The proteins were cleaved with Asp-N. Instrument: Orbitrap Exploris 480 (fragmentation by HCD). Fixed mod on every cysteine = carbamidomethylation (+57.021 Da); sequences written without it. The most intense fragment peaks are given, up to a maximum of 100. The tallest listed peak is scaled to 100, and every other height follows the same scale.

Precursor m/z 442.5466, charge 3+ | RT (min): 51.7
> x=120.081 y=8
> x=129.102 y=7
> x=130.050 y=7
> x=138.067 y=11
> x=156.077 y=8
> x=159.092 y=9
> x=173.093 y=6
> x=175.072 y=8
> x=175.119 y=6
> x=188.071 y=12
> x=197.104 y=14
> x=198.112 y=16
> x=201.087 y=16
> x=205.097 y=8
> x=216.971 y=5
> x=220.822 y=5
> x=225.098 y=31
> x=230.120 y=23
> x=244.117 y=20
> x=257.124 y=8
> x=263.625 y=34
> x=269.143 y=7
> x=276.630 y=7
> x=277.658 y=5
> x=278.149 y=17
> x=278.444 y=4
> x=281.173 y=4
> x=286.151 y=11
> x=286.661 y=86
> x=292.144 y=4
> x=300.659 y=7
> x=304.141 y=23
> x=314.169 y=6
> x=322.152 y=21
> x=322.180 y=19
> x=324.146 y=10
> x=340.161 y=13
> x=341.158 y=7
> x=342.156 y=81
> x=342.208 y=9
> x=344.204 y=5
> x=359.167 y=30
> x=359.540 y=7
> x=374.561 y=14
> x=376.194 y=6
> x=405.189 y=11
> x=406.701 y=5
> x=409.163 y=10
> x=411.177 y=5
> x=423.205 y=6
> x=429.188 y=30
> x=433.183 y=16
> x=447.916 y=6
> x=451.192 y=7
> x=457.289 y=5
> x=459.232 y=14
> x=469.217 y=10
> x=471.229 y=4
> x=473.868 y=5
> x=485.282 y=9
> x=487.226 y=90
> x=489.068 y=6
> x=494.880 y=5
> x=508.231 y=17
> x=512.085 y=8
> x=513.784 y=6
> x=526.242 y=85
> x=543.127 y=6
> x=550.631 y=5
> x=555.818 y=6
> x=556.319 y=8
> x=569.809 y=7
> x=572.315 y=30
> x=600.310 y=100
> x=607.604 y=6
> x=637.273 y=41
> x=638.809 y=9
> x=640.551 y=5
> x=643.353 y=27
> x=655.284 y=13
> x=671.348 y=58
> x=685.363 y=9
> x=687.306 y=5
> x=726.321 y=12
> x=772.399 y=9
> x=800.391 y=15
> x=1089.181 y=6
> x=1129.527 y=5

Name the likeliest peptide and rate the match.
1) DSRQLAEPSHW	99%

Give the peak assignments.
- 600.310: b5
- 487.226: b4
- 526.242: y4
- 342.156: y2
- 671.348: b6
- 637.273: y5-H2O
- 263.625: y4^2
- 225.098: internal-SH
- 572.315: a5
- 429.188: y3
- 359.167: b3
- 643.353: a6
- 304.141: internal-PSH-H2O
- 322.152: internal-PSH
- 244.117: b4^2
- 508.231: y4-H2O
- 201.087: internal-AE
- 800.391: b7
- 459.232: a4
- 197.104: internal-SH-CO
- 655.284: y5
- 726.321: y6
- 469.217: b4-H2O
- 324.146: y2-H2O
- 159.092: imm(W)
- 772.399: a7
- 485.282: internal-SRQL
- 205.097: y1
- 175.072: a2
- 451.192: internal-EPSH
- 300.659: b5^2
- 341.158: b3-H2O
- 173.093: internal-AE-CO
- 314.169: internal-LAE
- 411.177: y3-H2O
- 292.144: b5-NH3^2

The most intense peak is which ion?
m/z 600.310 represents b5, namely the first 5 residues (DSRQL), charge 1+.